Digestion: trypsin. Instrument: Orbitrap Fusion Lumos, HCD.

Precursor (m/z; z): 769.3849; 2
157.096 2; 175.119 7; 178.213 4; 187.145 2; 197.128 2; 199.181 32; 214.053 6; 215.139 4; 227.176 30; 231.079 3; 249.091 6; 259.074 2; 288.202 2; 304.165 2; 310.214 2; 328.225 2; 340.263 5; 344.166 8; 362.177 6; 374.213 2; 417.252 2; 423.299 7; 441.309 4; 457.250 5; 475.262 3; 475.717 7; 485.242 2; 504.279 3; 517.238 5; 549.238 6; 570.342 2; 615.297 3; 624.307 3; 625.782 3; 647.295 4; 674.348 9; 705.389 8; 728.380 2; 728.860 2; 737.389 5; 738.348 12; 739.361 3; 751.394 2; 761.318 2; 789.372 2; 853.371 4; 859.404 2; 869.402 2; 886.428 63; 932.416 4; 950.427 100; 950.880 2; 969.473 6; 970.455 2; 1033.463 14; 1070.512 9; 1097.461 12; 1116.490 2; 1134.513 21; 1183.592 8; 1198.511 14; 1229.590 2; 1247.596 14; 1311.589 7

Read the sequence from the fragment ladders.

For precursor m/z 769.3849 and charge 2+: neutral mass 1536.755 Da.

With water plus a proton (19.018) as the starting point, the y ladder from the C-terminus reads:
y1 175.119: +156.101 = R
y2 304.165: +129.046 = E
y3 417.252: +113.087 = L/I
y4 504.279: +87.027 = S
y6 738.348: +234.069 = possibly C + M, or M(+15.99) + S (order not shown)
y7 853.371: +115.023 = D
y8 950.427: +97.056 = P
y9 1097.461: +147.034 = M(+15.99)
y10 1198.511: +101.050 = T
y11 1311.589: +113.078 = L/I
Remainder from the last y ion to MH+: 226.17 = possibly L/I + L/I

b ladder from the N-terminus, baseline proton = 1.007:
b2 227.176: +226.169 = possibly L/I + L/I
b3 340.263: +113.087 = L/I
b4 441.309: +101.046 = T

Putting the steps together: (226.169 Da)LTM[+15.9949]PD(234.069 Da)SLER. This is not a full sequence. Leu and Ile weigh the same, so both are written L.

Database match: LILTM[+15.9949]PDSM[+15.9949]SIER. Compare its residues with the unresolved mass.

- LI: calculated 226.168, observed 226.169
- SM[+15.9949]: calculated 234.067, observed 234.069
The peptide's calculated mass is 1536.753 Da.

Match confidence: almost certain, 99%
Fragment annotation: 950.427 is y8, 886.428 is y8-CH4SO, 199.181 is a2, 227.176 is b2, 1134.513 is y10-CH4SO, 1198.511 is y10, 1033.463 is y9-CH4SO, 1247.596 is y11-CH4SO, 1097.461 is y9, 738.348 is y6, 674.348 is y6-CH4SO, 344.166 is LTM[+15.9949]-H2O internal, 475.717 is y8(2+), 1311.589 is y11, 175.119 is y1, 423.299 is b4-H2O, 362.177 is LTM[+15.9949] internal, 249.091 is TM[+15.9949] internal, 549.238 is y9(2+), 517.238 is y9-CH4SO(2+), 737.389 is precursor-CH4SO(2+), 340.263 is b3, 647.295 is y11-H2O(2+), 853.371 is y7, 215.139 is LT internal, 441.309 is b4, 932.416 is y8-H2O, 475.262 is ILTM[+15.9949] internal, 231.079 is TM[+15.9949]-H2O internal, 504.279 is y4, 310.214 is ILT-H2O internal, 187.145 is LT-CO internal, 304.165 is y2, 789.372 is y7-CH4SO, 328.225 is ILT internal, 417.252 is y3, 197.128 is LT-H2O internal